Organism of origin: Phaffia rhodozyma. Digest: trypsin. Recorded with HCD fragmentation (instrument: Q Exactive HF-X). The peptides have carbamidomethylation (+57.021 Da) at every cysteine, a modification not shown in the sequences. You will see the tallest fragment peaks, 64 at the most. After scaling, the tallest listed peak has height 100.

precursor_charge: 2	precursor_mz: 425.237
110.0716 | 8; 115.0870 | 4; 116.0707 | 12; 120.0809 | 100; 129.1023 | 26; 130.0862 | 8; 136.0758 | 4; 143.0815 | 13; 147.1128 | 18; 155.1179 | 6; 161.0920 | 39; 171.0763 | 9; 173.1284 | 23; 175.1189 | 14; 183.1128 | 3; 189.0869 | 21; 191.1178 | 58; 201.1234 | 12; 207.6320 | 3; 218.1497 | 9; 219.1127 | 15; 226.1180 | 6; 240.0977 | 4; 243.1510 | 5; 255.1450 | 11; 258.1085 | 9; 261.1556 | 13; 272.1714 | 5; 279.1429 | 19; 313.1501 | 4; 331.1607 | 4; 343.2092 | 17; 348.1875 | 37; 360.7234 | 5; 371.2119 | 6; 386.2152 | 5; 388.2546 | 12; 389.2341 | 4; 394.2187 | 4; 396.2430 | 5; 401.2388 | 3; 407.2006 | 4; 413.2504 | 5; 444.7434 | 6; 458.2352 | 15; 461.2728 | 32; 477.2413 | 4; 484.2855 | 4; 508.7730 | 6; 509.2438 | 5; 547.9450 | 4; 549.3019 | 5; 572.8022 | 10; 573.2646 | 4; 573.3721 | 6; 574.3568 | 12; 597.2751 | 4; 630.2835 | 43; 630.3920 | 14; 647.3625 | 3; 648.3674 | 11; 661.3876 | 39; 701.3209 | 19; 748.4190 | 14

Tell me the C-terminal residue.
Lysine (K)

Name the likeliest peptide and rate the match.
TSSLISNK [99%]

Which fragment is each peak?
147.1128 y1, 261.1556 y2, 348.1875 y3, 461.2728 y4, 574.3568 y5, 661.3876 y6, 748.4190 y7, 189.0869 b2, 129.1023 y1-H2O, 130.0862 y1-NH3, 331.1607 y3-NH3, 171.0763 b2-H2O, 258.1085 b3-H2O, 161.0920 a2, 401.2388 internal SSLI

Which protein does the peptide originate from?
RlpA-like double-psi beta-barrel domain (A0A0F7SYJ0), residues 380 to 387.